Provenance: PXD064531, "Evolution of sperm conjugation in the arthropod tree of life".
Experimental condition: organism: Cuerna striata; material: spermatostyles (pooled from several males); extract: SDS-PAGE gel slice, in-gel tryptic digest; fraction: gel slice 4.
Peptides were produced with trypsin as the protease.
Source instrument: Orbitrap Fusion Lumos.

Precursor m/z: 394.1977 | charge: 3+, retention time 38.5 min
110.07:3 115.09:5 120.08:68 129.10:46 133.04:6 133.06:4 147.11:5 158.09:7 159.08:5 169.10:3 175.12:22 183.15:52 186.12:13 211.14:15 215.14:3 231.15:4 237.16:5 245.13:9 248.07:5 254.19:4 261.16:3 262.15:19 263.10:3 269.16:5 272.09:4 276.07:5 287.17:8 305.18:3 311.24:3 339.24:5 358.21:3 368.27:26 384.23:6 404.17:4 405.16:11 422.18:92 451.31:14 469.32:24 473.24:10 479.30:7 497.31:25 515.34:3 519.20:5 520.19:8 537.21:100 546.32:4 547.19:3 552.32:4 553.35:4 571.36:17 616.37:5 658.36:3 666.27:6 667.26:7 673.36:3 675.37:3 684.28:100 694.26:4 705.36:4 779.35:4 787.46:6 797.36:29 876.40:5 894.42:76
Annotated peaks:
537.21: y4
684.28: y5
422.18: y3
894.42: y7
120.08: imm(F)
183.15: PI-28 internal
797.36: y6
497.31: b5
469.32: a5
175.12: y1
262.15: y2
211.14: PI internal
186.12: GK internal
405.16: y3-17
473.24: PIFD internal
245.13: y2-17
520.19: y4-17
287.17: b3
479.30: b5-18
158.09: y1-17
384.23: b4
666.27: y5-18
133.04: imm(C(cam))
519.20: y4-18
248.07: C(cam)S internal
269.16: b3-18
339.24: KPI internal
276.07: DC(cam) internal
159.08: b2
779.35: y6-18
404.17: y3-18
263.10: FD internal
358.21: PIF internal
Possible identities: {"TGKPIFDC(cam)SR": "near certain, 99%"}
Molecular formula: C50H81N15O16S
Calculated monoisotopic mass: 1179.5706 Da
Mass error: +0.5 ppm
Matched intensity: 78%
Backbone bonds with an ion: 8 of 9
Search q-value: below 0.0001